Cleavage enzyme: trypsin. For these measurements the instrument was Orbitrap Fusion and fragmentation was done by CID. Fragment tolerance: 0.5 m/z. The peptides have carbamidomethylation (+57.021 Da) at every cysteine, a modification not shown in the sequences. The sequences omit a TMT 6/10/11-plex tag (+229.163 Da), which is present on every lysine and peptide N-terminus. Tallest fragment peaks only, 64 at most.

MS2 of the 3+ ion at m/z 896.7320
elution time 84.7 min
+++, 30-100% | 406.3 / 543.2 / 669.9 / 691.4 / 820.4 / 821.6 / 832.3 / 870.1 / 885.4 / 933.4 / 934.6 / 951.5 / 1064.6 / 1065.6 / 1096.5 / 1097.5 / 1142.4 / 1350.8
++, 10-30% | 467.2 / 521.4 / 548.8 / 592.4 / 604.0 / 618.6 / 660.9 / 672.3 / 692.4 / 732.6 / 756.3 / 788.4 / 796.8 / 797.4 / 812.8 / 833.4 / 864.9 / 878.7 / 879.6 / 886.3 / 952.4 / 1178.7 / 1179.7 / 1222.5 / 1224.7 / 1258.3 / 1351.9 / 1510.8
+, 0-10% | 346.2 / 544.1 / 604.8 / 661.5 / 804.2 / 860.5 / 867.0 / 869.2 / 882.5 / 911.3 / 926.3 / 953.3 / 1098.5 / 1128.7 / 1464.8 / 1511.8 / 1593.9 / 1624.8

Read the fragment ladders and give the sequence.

The precursor is at m/z 896.7320, its charge is 3+, and its neutral mass is 2687.174 Da.

y series, read from the C-terminus, starting from water plus a proton (19.018):
y 406.3: +387.3 = an open gap
y 543.2: +136.9 = H
y 672.3: +129.1 = E
y 832.3: +160.0 = C(+57.02)
y 933.4: +101.1 = T
y 1096.5: +163.1 = Y
y 1224.7: +128.2 = Q
y 1624.8: +400.1 = an open gap
Final y -> MH+: 1063.4 = an open gap

b-ion series, N-terminus onward, starting at 1.007 (a proton):
b2 521.4: +520.4 = a gap that fits C(+57.02) + M, or Q + Y, after taking off the terminal +229.16 (order open)
b3 592.4: +71.0 = A
b4 691.4: +99.0 = V
b5 820.4: +129.0 = E
b6 951.5: +131.1 = M
b7 1064.6: +113.1 = L/I
b8 1178.7: +114.1 = N
b10 1350.8: +172.1 = a gap that fits A + T, or D + G (order open)
b11 1464.8: +114.0 = N

That gives <520.4>AVEMLN<172.1>NQYTCEH<387.3>; these steps do not settle the rest. Read L as L or I.

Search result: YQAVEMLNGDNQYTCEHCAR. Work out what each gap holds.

520.4 = (tmt)-YQ (calculated 520.285)
172.1 = GD (calculated 172.048)
387.3 = C(cam)AR (calculated 387.169)
Its calculated mass is 2687.173 Da, and the precursor gives 2687.174.

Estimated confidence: almost certain
Annotated peaks: b4^2+ (346.2), y3 (406.3), b2 (521.4), y4 (543.2), y4 iso1 (544.1), y8^2+ (548.8), b3 (592.4), y10-H2O^2+ or y16-H2O^3+ (660.9), y10^2+ (669.9), y5 (672.3), b4 (691.4), b4 iso1 (692.4), y13^2+ (812.8), b5 (820.4), b5 iso1 (821.6), y6 (832.3), y6 iso1 (833.4), y14-H2O^2+ (860.5), b13^2+ (878.7), y7 (933.4), y7 iso1 (934.6), b6 (951.5), b6 iso1 (952.4), b7 (1064.6), b7 iso1 (1065.6), y8 (1096.5), y8 iso1 (1097.5), b17^2+ (1142.4), b8 (1178.7), b8 iso1 (1179.7), b18^2+ (1222.5), y9 (1224.7), b10 (1350.8), b10 iso1 (1351.9), b11 (1464.8), y13 (1624.8)